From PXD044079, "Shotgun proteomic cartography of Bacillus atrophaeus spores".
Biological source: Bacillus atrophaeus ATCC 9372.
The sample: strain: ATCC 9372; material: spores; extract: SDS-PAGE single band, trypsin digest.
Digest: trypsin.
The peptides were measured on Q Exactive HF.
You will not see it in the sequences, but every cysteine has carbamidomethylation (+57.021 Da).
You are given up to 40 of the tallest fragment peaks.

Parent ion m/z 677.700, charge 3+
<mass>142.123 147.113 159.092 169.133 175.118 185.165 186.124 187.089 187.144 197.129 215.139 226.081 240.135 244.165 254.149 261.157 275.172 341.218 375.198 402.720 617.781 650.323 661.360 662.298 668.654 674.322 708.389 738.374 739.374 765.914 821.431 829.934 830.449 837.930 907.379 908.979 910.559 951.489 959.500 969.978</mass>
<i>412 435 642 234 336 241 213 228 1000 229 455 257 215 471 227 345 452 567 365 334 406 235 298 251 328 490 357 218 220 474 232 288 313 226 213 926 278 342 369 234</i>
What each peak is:
ion	m/z
y1	147.113
y2	261.157
y3	375.198
y8	910.559
y13²⁺	765.914
y14²⁺	829.934
y16²⁺	908.979
y17²⁺	959.500
b2	215.139
y14-NH3²⁺	821.431
b2-H2O	197.129
b3-H2O	254.149
b12-H2O²⁺	650.323
a2	187.144
a3	244.165
int(LLN)	341.218
Best hit: LTGTQDEYGRPVLLLNNK
Conf.: probable, 90%
Modified residues: none; Formula: C89H147N25O29; Calculated monoisotopic mass: 2030.0797 Da; Explained intensity: 48%; Cleavages seen: 8 of 17; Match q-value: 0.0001; Organism: Bacillus atrophaeus; Precursor neutral mass: 2030.078 Da; Stretches of unproven order: G3-T4, D6-R10, P11-L15